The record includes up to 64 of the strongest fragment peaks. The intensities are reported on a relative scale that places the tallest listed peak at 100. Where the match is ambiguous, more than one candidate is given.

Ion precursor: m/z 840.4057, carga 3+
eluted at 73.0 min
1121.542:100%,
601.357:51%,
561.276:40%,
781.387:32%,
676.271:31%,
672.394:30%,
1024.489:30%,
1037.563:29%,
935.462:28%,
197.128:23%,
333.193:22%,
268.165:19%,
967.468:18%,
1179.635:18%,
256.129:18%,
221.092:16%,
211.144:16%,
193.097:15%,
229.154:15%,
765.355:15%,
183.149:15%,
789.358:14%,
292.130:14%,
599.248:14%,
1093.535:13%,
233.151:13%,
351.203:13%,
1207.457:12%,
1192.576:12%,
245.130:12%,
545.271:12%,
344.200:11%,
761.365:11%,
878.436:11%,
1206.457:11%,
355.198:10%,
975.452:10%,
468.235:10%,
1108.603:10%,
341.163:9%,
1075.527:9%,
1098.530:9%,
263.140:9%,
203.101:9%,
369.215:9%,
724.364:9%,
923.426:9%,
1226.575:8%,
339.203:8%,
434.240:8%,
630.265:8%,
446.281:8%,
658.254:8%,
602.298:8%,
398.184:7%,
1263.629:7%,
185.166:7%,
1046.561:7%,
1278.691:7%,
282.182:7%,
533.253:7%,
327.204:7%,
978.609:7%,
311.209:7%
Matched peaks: 1121.542 [y9]; 561.276 [y9(2+)]; 781.387 [y6]; 676.271 [internal PGWGYD]; 1024.489 [y8]; 333.193 [y2]; 268.165 [internal APV]; 967.468 [y7]; 256.129 [b3]; 292.130 [internal GYA]; 1093.535 [b11]; 1192.576 [y10]; 545.271 [internal PVYGQ]; 355.198 [b4]; 341.163 [internal PGW]; 1075.527 [b11-H2O]; 724.364 [y5]; 923.426 [b9]; 446.281 [y3]; 602.298 [internal PVYGQG]; 398.184 [internal PGWG]; 1263.629 [y11]; 327.204 [a4]
Best hit: SAPVYGQGYLGYAAPGWGYDIWK
Conf.: confident, 99%
Runners-up: none close
Modified residues: none
Calculated monoisotopic mass: 2518.1957 Da
Protein: Uncharacterized protein (HERILL_LOCUS4037, A0A7R8YPM6)
Location: 50-72
Residues whose order the peaks leave open: S1-P3, Y5-Y9, L10-G11, Y19-D20, W22-K23

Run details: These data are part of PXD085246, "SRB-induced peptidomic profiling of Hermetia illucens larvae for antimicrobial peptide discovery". Organism: Hermetia illucens. Experimental condition: material: whole larvae; time: fifth-instar larvae, 24 h after challenge; treatment: untreated control; extract: 8 M urea lysate, ultrafiltration filtrate (peptides). Note that the peptides were measured with no protease digestion. Fragment spectra were generated by HCD and measured on Q Exactive HF-X.